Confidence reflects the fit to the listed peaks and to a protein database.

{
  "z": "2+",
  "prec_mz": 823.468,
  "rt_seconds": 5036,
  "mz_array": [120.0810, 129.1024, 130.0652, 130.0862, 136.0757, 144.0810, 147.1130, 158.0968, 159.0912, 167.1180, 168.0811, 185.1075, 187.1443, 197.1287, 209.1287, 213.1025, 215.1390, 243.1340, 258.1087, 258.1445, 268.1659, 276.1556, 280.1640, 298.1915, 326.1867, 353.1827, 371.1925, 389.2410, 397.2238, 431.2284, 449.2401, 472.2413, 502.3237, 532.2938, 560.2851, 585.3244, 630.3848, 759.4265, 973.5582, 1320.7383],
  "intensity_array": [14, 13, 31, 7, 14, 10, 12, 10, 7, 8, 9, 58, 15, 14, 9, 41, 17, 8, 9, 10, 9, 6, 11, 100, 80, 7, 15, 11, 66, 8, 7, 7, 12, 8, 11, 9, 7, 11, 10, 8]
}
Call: [Delta:H(2)C(2)]-LWAYLTIEQLLEK 0.90
Mods: an acetaldehyde adduct on the N-terminus
Theoretical neutral mass: 1644.9127 Da
Intensity explained: 68%
Bond coverage: 10 of 12
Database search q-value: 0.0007
Measured neutral mass: 1644.921 Da
Order not shown by the fragments: L1-W2, T6-I7
Peaks accounted for: y1 (147.1130); y2 (276.1556); y3 (389.2410); y4 (502.3237); y5 (630.3848); y6 (759.4265); y8 (973.5582); y11 (1320.7383); b2 (326.1867); b3 (397.2238); b4 (560.2851); y1-H2O (129.1024); y1-NH3 (130.0862); y2-H2O (258.1445); a2 (298.1915); a4 (532.2938); internal LT-CO (187.1443); internal LT-H2O (197.1287); internal LT (215.1390); internal IE (243.1340); internal EQ (258.1087); internal IEQ-H2O (353.1827); internal IEQ (371.1925); internal AYLT (449.2401); internal TIEQ (472.2413); Imm-Y (136.0757); Imm-W (159.0912)

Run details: The proteins had been digested by trypsin. The fragmentation method was HCD, and the measurements were made on Q Exactive.